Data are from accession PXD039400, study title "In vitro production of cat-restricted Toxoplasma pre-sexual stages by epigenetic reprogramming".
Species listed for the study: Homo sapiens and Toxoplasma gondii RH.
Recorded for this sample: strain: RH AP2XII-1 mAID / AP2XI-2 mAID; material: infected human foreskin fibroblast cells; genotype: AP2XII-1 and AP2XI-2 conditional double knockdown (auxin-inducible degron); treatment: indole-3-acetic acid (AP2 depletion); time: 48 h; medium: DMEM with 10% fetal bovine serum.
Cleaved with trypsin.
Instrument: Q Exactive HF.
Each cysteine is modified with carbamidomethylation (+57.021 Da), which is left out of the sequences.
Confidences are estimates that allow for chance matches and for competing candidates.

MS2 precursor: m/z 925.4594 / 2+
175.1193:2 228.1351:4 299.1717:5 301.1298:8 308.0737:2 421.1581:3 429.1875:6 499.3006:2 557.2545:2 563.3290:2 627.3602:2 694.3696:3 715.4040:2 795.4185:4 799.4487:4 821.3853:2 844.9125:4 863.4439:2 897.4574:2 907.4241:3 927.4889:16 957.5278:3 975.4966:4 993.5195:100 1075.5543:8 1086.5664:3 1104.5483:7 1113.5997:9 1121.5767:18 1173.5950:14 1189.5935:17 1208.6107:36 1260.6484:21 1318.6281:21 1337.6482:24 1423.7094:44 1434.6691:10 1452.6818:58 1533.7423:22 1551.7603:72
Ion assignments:
y1 +R 175.1193
y4 +LQF 563.3290
y5 +M 694.3696
y6 +T 795.4185
y8 +PT 993.5195
y9 +Q 1121.5767
y10 +S 1208.6107
y11 +E 1337.6482
y12 +D 1452.6818
y13 +V 1551.7603
b3 +GAV 228.1351
b4 +A 299.1717
y9-NH3 1104.5483
y12-H2O 1434.6691
y13-H2O 1533.7423
Best hit: GAVAVDESQPTTMLQFR
Probability correct: 99%
Mods: none
Formula: C79H128N22O27S
Theoretical neutral mass: 1848.9040 Da
Mass error: +0.1 ppm
Backbone bonds with an ion: 11 of 16
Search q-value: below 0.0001
Residues the ladder does not order: G1-V3, P10-T11, L14-F16